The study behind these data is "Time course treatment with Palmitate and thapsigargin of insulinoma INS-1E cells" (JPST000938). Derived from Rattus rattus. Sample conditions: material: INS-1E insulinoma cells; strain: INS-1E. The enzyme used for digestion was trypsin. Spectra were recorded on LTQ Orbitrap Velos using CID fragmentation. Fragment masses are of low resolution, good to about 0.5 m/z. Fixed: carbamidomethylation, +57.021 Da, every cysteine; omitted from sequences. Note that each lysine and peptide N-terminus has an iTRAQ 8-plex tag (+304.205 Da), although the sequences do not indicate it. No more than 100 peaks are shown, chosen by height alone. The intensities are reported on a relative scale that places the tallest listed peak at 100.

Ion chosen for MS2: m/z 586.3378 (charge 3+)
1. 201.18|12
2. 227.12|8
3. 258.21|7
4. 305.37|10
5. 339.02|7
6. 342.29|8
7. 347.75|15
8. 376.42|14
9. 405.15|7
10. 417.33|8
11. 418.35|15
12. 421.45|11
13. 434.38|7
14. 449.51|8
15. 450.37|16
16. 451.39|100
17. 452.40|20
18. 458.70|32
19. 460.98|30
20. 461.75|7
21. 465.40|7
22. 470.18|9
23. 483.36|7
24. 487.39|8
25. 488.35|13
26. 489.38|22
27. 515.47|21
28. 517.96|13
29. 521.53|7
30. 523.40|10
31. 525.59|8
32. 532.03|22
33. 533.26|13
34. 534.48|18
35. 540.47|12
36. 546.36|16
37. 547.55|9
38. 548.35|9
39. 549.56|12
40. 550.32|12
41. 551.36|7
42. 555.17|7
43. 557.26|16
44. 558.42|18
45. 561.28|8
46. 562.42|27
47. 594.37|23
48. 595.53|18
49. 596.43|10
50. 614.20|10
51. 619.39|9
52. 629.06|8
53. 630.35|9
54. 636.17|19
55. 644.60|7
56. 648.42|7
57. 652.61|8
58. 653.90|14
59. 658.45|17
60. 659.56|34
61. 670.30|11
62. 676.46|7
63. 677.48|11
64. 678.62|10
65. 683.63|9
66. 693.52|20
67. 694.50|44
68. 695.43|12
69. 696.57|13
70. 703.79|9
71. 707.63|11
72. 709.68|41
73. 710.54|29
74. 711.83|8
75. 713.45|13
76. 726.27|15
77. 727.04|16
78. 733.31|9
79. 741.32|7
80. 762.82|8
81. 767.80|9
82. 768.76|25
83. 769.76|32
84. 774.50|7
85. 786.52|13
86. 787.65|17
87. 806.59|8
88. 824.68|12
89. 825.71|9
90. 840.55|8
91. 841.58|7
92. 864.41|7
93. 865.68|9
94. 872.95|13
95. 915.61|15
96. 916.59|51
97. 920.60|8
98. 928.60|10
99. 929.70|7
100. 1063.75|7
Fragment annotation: 451.39 -> y_1 +K, 694.50 -> y_3 +QD, 421.45 -> y_4^2 +F, 418.35 -> b_1 +L, 489.38 -> b_2 +A, 546.36 -> b_3 +G, 659.56 -> b_4 +I, 787.65 -> b_5 +Q, 916.59 -> b_6 +E, 458.70 -> b_6^2, 1063.75 -> b_7 +F, 653.90 -> b_9^2 +QD, 434.38 -> y_1-17, 676.46 -> y_3-18, 677.48 -> y_3-17, 452.40 -> y_1 iso1, 695.43 -> y_3 iso1
Sequence: LAGIQEFQDK (0.99)
Formula: C65[13C]14H129N19[15N]2O23; Theoretical neutral mass: 1755.9981 Da; Bonds covered: 8 of 9; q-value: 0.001; Precursor neutral mass: 1755.992 Da; Residues whose order the peaks leave open: Q8-D9